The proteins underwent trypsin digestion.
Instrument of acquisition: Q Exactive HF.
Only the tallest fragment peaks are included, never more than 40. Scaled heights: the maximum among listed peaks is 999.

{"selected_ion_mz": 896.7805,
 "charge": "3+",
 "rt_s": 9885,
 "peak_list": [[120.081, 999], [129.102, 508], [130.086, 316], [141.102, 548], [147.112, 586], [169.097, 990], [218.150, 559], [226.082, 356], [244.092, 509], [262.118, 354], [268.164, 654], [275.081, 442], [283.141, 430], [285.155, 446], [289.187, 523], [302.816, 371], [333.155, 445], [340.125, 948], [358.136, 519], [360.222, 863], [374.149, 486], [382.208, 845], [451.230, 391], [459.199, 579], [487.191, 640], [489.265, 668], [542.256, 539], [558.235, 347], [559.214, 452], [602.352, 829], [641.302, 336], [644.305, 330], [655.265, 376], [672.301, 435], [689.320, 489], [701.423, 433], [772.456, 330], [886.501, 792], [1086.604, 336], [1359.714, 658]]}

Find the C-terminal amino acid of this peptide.
Lysine (K).

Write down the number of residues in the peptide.
It has 26 residues.

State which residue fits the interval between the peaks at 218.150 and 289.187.
Observed difference: 71.037. Matching residue: alanine (A). Residue mass: 71.037.

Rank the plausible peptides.
- ENNFALPAVNC(+57.02)VGTDSINAVLEAAAK	0.99

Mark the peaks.
147.112 [y1] | 218.150 [y2] | 289.187 [y3] | 360.222 [y4] | 489.265 [y5] | 602.352 [y6] | 701.423 [y7] | 772.456 [y8] | 886.501 [y9] | 1086.604 [y11] | 1359.714 [y14] | 244.092 [b2] | 358.136 [b3] | 689.320 [b6] | 129.102 [y1-H2O] | 130.086 [y1-NH3] | 226.082 [b2-H2O] | 340.125 [b3-H2O] | 487.191 [b4-H2O] | 558.235 [b5-H2O] | 559.214 [b5-NH3] | 672.301 [b6-NH3] | 141.102 [int(PA-CO)] | 169.097 [int(PA)] | 262.118 [int(NF)] | 268.164 [int(PAV)] | 275.081 [int(NC(+57.02))] | 285.155 [int(AVN)] | 333.155 [int(NFA)] | 374.149 [int(VNC(+57.02))] | 382.208 [int(PAVN)] | 120.081 [immonium F]

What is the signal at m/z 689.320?
At m/z 689.320: b6, corresponding to the first 6 residues (ENNFAL), charge 1+.

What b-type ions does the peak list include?
b2, b3 and b6.

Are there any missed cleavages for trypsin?
The peptide contains none.